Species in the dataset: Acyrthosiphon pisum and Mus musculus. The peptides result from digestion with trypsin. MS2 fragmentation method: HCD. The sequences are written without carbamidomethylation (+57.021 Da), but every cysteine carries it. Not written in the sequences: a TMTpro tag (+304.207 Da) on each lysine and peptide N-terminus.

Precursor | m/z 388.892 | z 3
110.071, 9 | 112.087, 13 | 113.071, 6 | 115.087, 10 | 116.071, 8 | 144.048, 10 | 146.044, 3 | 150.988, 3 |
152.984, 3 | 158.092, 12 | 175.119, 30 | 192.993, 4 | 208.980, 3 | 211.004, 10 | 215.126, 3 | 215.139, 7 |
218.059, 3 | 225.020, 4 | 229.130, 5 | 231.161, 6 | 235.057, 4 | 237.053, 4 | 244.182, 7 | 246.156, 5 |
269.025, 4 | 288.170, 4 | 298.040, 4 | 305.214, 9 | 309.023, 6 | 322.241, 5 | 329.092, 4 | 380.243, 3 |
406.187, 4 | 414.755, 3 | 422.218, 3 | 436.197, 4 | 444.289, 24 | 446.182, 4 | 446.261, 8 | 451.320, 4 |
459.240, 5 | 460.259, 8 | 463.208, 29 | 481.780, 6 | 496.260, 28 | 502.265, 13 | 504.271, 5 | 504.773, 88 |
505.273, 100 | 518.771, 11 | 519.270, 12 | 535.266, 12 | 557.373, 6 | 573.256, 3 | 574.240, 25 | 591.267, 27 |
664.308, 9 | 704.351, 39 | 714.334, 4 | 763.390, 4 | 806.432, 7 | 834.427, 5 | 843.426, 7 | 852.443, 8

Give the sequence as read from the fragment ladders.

The neutral mass calculated from the precursor m/z 388.892 and charge 3+ is 1163.654 Da.

y ions: C-terminus first, starting mass water plus a proton (19.018):
y1 175.119: +156.101 = R
y2 246.156: +71.037 = A
y3 406.187: +160.031 = C(+57.02)
y4 463.208: +57.021 = G
y5 591.267: +128.059 = Q
y6 704.351: +113.084 = L/I
End of the y ladder to MH+: 460.31 = R with the terminal +304.21

The matched peptide is RIQGCAR, calculated mass 1163.652 Da. The ladders do not distinguish L from I.

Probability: 99%
Peak annotations: 112.09 imm(R-NH3), 158.09 y1-NH3, 175.12 y1, 229.13 y2-NH3, 231.16 b1 2+, 246.16 y2, 305.21 cleaved tag, 380.24 b4 2+, 406.19 y3, 446.18 y4-NH3, 460.26 b5 2+, 463.21 y4, 557.37 b2-NH3, 574.24 y5-NH3, 591.27 y5, 704.35 y6